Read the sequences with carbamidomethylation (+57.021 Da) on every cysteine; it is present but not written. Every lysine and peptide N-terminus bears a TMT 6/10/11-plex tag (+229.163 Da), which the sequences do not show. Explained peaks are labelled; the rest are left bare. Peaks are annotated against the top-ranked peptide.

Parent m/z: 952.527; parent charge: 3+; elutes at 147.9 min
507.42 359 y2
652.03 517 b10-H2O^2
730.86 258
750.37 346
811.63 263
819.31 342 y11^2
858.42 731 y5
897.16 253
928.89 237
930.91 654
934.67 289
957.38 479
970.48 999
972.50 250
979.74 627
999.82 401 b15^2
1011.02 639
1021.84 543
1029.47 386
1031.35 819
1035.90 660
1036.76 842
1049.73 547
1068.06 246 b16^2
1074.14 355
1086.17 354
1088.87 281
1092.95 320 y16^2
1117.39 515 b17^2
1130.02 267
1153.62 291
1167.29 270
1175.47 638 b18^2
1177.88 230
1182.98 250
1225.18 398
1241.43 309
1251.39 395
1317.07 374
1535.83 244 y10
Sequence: LEAQHQALVTLWHQLHVDMK
Conf.: 90%
Molecular formula: C124[13C]8H209N33[15N]2O33S
Calculated mass: 2854.5682 Da
Backbone bonds with an ion: 7 of 19
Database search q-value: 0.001
Residues the ladder does not order: L1-Q4, H5-V9, L11-L15, M19-K20

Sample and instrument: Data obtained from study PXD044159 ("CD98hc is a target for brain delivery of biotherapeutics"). The specimen is from Homo sapiens. Enzymatic digestion was performed using trypsin. Run on Orbitrap Fusion, fragmented with CID. Expect fragment mass errors of up to 0.5 m/z.